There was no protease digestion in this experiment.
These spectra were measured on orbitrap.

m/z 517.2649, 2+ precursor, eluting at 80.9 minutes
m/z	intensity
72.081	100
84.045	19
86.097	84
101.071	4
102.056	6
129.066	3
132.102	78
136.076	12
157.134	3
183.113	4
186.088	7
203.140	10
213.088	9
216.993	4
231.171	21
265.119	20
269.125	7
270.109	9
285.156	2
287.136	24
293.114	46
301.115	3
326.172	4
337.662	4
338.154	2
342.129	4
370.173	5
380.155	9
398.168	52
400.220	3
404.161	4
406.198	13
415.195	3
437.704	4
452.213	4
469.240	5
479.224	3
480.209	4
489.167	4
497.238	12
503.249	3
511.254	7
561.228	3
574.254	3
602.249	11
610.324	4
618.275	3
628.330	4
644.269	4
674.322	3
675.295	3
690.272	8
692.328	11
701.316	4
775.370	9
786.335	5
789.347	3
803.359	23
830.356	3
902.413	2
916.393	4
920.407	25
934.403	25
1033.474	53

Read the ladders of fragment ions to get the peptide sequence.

For the precursor at m/z 517.2649 in charge state 2+, the neutral mass is 1032.515 Da.

The y series is read from the C-terminus and starts from water plus a proton (19.018):
y1 132.102: +113.084 = L/I
y2 231.171: +99.069 = V
y ion 628.330: +397.159 = a gap, left open
From the final y ion to the full peptide (MH+): 405.19 = a gap, left open

b ladder (N-terminus first), start = proton (1.007):
b2 293.114: +292.107 = possibly E + Y
b3 406.198: +113.084 = L/I
b4 503.249: +97.051 = P
b5 618.275: +115.026 = D
b6 675.295: +57.020 = G
b7 803.359: +128.064 = Q
b8 902.413: +99.054 = V
MH+ less water exceeds the last b ion by 113.10, corresponding to L/I

The steps fix <gap 292.107>LPDGQVL, where a mass stands for residues that they leave open. L = Leu or Ile.

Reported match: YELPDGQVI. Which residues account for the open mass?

292.107 = YE (calculated 292.106)
Peptide mass: 1032.513 Da (calculated).

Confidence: 99%
Fragment assignments:
- imm V, 72.081
- imm E-H2O, 84.045
- imm L/I, 86.097
- imm Q, 101.071
- imm E, 102.056
- y1, 132.102
- imm Y, 136.076
- int. GQ, 186.088
- int. PD, 213.088
- y2, 231.171
- a2, 265.119
- int. PDG, 270.109
- int. GQV, 285.156
- b2, 293.114
- int. DGQ, 301.115
- int. LPD, 326.172
- int. PDGQ, 398.168
- b3, 406.198
- int. PDGQV, 497.238
- b4, 503.249
- y6-H2O, 610.324
- b5, 618.275
- y6, 628.330
- b6, 675.295
- b7-NH3, 786.335
- b7, 803.359
- b8, 902.413